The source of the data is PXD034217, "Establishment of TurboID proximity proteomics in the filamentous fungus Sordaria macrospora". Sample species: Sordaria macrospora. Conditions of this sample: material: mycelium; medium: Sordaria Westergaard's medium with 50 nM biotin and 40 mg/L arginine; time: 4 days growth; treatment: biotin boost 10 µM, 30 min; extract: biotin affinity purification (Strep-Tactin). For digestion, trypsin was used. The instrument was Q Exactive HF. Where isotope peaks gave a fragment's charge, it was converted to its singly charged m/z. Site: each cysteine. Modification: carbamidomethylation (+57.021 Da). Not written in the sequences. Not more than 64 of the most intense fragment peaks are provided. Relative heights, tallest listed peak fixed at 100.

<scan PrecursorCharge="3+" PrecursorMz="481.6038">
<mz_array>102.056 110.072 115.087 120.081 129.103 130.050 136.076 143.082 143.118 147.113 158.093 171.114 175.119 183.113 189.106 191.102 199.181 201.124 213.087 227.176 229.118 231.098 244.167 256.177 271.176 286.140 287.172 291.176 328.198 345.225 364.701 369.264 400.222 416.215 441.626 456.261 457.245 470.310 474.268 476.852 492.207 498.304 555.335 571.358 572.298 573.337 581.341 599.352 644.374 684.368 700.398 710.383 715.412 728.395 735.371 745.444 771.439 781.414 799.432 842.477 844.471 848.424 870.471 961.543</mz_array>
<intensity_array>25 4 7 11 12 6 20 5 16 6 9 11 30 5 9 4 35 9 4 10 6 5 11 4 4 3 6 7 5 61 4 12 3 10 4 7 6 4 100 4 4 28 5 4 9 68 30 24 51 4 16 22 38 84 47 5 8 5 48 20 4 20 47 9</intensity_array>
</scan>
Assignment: RVLETEAAVEGLR (almost certain, 99%)
Modifications: none | Precursor error: +0.5 ppm | Cleavages seen: 10 of 12 | Source protein: BCAS2 protein (SMACR_03234, A0A8S8ZWN6) | Neutral mass: 1441.790 Da | Specificity: one end was not made by the enzyme | Residues the ladder does not order: R1-V2, G11-L12
Ions assigned: 102.056 Imm-E | 115.087 internal AA-CO | 143.082 internal AA | 143.118 internal AV-CO | 158.093 y(1)-NH3 | 171.114 internal AV | 175.119 y(1) | 201.124 internal VE-CO | 213.087 internal ET-H2O | 229.118 internal VE | 231.098 internal ET | 256.177 b(2) | 271.176 y(2)-NH3 | 286.140 internal VEG | 287.172 y(5)++ | 291.176 b(5)-H2O++ | 328.198 y(3)-NH3 | 345.225 y(3) | 364.701 b(6)++ | 369.264 b(3) | 400.222 b(7)++ | 456.261 y(4)-H2O | 457.245 y(4)-NH3 | 470.310 a(4) | 474.268 y(4) | 498.304 b(4) | 571.358 a(5) | 573.337 y(5) | 581.341 b(5)-H2O | 599.352 b(5) | 644.374 y(6) | 700.398 a(6) | 710.383 b(6)-H2O | 715.412 y(7) | 728.395 b(6) | 771.439 a(7) | 781.414 b(7)-H2O | 799.432 b(7) | 842.477 a(8) | 870.471 b(8)